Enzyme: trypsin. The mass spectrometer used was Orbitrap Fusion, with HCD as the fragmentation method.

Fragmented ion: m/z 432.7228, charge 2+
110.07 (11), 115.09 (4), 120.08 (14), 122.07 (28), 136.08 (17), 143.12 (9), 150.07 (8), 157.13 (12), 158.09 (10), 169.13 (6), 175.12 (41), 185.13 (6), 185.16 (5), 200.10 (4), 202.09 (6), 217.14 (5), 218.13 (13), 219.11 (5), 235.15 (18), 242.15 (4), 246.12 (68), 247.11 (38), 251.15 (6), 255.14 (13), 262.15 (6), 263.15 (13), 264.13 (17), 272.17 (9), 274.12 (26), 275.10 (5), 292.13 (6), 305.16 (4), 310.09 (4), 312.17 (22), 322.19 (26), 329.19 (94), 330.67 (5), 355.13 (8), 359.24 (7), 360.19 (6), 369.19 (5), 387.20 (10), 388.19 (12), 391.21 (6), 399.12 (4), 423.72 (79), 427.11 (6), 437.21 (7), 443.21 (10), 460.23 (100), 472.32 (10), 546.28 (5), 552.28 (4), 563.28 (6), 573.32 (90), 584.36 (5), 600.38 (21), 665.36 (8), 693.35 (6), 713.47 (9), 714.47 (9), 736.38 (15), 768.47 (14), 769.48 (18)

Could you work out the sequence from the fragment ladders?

The 2+ precursor ion, m/z 432.7228, has neutral mass 863.431 Da.

Starting from water plus a proton (19.018), the y series reads from the C-terminus:
y1 175.12: +156.10 = R
y2 272.17: +97.05 = P
y3 329.19: +57.02 = G
y4 460.23: +131.04 = M
y5 573.32: +113.09 = L/I
y6 736.38: +163.06 = Y
Last y ion to MH+: 128.06 = Q

Matched to QYLMGPR, 863.432 Da calc. The steps do not tell L from I, so the letters chosen there are not shown by the ladders.

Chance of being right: 0.99
Peak identities: 460.23: y4; 329.19: y3; 573.32: y5; 423.72: parent-H2O++; 175.12: y1; 274.12: b2-H2O; 312.17: y3-NH3; 136.08: imm. Y; 264.13: a2; 736.38: y6; 255.14: y2-NH3; 388.19: b3-NH3; 443.21: y4-NH3; 158.09: y1-NH3; 387.20: b3-H2O; 272.17: y2; 292.13: b2; 275.10: b2-NH3